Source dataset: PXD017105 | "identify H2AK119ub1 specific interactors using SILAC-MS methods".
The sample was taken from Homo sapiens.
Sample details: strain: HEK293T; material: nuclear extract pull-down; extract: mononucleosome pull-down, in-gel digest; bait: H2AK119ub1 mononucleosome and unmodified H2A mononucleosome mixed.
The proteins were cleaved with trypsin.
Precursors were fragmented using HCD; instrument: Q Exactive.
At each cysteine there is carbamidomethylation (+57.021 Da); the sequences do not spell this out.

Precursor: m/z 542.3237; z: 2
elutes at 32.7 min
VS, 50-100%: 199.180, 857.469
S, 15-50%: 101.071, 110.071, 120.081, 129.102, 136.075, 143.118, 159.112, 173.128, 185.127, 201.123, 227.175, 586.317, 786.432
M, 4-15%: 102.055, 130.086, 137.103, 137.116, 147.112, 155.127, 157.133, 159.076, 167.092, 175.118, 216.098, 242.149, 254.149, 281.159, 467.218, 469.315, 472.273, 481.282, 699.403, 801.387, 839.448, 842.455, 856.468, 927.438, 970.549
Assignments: 185.127: y1, 472.273: y4, 586.317: y5, 786.432: y7, 857.469: y8, 970.549: y9, 227.175: b2, 699.403: b7, 199.180: a2, 159.076: internal AS, 173.128: internal SI-CO, 201.123: internal SI
Plausible peptides: {"LLASINSTVR(+10)": 0.99}
Theoretical neutral mass: 1082.6323 Da | Precursor error: +0.5 ppm | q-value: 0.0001 | Species: Homo sapiens